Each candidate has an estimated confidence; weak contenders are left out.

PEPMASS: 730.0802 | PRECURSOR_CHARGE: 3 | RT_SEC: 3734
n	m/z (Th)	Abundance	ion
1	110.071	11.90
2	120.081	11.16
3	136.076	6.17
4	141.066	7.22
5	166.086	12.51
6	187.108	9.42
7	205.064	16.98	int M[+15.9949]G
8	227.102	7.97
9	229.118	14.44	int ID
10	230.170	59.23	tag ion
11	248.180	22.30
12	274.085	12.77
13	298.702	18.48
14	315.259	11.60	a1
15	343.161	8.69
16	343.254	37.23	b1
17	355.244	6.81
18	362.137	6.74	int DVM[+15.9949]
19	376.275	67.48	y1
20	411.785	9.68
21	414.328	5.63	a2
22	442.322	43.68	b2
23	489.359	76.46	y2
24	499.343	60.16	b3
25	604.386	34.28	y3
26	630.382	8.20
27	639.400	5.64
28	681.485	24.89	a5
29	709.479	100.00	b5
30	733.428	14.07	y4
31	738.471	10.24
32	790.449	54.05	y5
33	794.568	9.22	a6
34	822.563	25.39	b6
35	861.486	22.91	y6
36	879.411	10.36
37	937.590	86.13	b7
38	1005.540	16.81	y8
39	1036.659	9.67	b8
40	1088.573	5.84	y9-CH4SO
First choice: [+229.1629]-LVGPLIDVM[+15.9949]GSAGEDLK[+229.1629] (99%)
Modifications: a TMT 6/10/11-plex tag on the N-terminus, oxidation on M9 and a TMT 6/10/11-plex tag on K17
Elemental formula: C91[13C]8H168N20[15N]2O30S
Error: -1.8 ppm
Explained intensity: 82%
Bond coverage: 14 of 16
Order not shown by the fragments: P4-L5, G10-S11

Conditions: The sample was digested using trypsin.